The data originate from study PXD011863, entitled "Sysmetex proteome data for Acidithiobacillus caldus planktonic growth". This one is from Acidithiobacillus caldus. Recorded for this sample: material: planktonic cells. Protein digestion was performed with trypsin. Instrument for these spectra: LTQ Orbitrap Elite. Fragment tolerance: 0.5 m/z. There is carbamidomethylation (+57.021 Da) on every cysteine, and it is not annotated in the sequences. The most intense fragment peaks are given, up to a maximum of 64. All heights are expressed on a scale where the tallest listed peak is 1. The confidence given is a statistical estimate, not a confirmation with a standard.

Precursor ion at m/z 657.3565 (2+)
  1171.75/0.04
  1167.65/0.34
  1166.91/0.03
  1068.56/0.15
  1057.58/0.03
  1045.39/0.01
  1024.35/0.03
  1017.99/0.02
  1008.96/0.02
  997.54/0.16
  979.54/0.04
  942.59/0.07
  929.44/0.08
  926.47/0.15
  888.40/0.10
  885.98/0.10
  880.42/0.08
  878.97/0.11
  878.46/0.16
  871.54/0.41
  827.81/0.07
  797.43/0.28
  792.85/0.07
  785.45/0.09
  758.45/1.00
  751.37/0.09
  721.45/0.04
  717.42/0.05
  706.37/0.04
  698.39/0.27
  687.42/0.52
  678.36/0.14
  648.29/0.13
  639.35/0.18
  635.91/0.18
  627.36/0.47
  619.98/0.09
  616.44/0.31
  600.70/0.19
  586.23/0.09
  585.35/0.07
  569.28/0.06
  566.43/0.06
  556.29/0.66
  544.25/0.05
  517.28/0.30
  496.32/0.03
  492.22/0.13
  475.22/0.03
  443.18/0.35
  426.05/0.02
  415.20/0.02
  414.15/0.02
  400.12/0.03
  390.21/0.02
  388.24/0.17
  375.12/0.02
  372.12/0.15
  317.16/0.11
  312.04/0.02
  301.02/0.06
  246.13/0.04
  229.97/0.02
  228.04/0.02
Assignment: [Carbamyl]-VNDAIAAVEAAVK
Confidence: 90%
Modifications: carbamylation on the N-terminus
Calculated monoisotopic mass: 1312.6987 Da
Matched intensity: 71%
Bonds covered: 12 of 12
Measured neutral mass: 1312.698 Da
Residues whose order the peaks leave open: none
Ions assigned: 758.45: y8+, 556.29: b5+, 687.42: y7+, 627.36: b6+, 871.54: y9+, 443.18: b4+, 1167.65: b12+, 616.44: y6+, 517.28: y5+, 797.43: b8+, 698.39: b7+, 388.24: y4+, 997.54: b10+, 926.47: b9+, 1068.56: b11+, 372.12: b3+, 648.29: precursor-H2O++, 317.16: y3+, 586.23: y12++, 942.59: y10+, 979.54: b10-H2O+, 246.13: y2+, 1171.75: y12+, 1057.58: y11+, 415.20: a4+